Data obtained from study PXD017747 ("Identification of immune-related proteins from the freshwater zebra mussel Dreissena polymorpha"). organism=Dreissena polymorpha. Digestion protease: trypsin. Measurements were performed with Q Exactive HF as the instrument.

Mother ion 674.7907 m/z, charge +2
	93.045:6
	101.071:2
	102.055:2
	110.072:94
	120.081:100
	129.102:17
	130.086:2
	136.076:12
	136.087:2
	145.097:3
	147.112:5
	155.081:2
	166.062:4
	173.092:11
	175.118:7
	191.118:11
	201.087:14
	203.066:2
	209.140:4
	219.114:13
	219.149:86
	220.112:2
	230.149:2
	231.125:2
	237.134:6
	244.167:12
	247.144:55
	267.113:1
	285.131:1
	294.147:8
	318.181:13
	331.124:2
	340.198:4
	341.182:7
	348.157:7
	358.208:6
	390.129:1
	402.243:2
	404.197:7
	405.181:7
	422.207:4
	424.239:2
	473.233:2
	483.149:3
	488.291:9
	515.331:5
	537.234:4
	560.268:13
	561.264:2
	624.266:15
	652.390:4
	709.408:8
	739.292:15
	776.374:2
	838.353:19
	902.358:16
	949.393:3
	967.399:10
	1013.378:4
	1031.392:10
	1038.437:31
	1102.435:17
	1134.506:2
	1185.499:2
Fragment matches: 147.112 (y1 +K), 294.147 (y2 +M[+15.9949]), 422.207 (y3 +Q), 537.234 (y4 +D), 624.266 (y5 +S), 739.292 (y6 +D), 902.358 (y7 +Y), 1031.392 (y8 +E), 1102.435 (y9 +A), 247.144 (b2 +VF), 318.181 (b3 +A), 129.102 (y1-18), 130.086 (y1-17), 230.149 (y2-64), 358.208 (y3-64), 404.197 (y3-18), 405.181 (y3-17), 473.233 (y4-64), 560.268 (y5-64), 838.353 (y7-64), 967.399 (y8-64), 1013.378 (y8-18), 1038.437 (y9-64), 1185.499 (y10-64), 219.149 (a2), 173.092 (AE-28 internal), 191.118 (FA-28 internal), 201.087 (AE internal), 203.066 (DS internal), 219.114 (FA internal), 331.124 (SDQ internal), 348.157 (FAE internal), 101.071 (Q immonium), 102.055 (E immonium), 120.081 (F immonium), 136.076 (Y immonium)
Top candidate: VFAEYDSDQM[+15.9949]K 0.99
Formula: C58H85N13O22S
Share of listed intensity explained: 73%
Bonds covered: 9 of 10
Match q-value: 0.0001
Source protein: Uncharacterized protein (DPMN_145644, A0A9D4J1D9)
Protein positions: 452-462
Taxon: Dreissena polymorpha
Observed mass: 1347.567 Da
Order not fixed by the main ion series: V1-F2